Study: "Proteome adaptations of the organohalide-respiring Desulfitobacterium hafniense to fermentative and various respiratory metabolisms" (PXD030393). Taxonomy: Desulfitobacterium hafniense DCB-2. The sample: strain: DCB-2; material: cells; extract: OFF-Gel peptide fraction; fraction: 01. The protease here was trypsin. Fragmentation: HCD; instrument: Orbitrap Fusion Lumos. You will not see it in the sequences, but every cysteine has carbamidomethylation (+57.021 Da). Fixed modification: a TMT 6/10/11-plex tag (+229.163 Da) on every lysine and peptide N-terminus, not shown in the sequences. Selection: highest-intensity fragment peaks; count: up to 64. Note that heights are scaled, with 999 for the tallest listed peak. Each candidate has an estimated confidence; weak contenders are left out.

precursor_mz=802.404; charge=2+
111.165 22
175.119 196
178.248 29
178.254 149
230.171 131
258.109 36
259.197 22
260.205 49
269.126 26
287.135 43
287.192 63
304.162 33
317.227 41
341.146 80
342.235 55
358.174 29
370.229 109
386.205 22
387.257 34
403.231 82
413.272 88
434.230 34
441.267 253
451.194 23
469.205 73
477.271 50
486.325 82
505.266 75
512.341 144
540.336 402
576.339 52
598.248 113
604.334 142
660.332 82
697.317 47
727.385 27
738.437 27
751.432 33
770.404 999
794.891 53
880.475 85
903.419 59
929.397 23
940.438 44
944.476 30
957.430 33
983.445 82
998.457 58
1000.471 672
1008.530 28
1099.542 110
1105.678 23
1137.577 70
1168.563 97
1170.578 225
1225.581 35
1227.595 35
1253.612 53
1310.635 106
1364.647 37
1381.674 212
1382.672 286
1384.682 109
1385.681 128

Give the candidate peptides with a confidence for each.
GM[Oxidation]AVPGGEQEVER (99%)

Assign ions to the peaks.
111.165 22 unknown
175.119 196 y1
178.248 29 unknown
178.254 149 unknown
230.171 131 tag ion
258.109 36 unknown
259.197 22 a1
260.205 49 unknown
269.126 26 unknown
287.135 43 y2-NH3
287.192 63 b1
304.162 33 y2
317.227 41 unknown
341.146 80 int. PGGE
342.235 55 unknown
358.174 29 unknown
370.229 109 b2-CH4SO
386.205 22 y3-NH3
387.257 34 unknown
403.231 82 y3
413.272 88 unknown
434.230 34 b2
441.267 253 b3-CH4SO
451.194 23 unknown
469.205 73 int. PGGEQ
477.271 50 a3
486.325 82 unknown
505.266 75 b3
512.341 144 unknown
540.336 402 b4-CH4SO
576.339 52 a4
598.248 113 int. PGGEQE
604.334 142 b4
660.332 82 y5
697.317 47 unknown
727.385 27 unknown
738.437 27 unknown
751.432 33 b7-CH4SO
770.404 999 p-CH4SO^2
794.891 53 unknown
880.475 85 b8-CH4SO
903.419 59 y8
929.397 23 unknown
940.438 44 unknown
944.476 30 b8
957.430 33 unknown
983.445 82 y9-NH3
998.457 58 unknown
1000.471 672 y9
1008.530 28 b9-CH4SO
1099.542 110 y10
1105.678 23 unknown
1137.577 70 b10-CH4SO
1168.563 97 unknown
1170.578 225 y11
1225.581 35 unknown
1227.595 35 unknown
1253.612 53 y12-CH4SO
1310.635 106 unknown
1364.647 37 unknown
1381.674 212 unknown
1382.672 286 unknown
1384.682 109 unknown
1385.681 128 unknown

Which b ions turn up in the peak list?
b1, b2, b3, b4 and b8.

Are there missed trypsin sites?
There are none.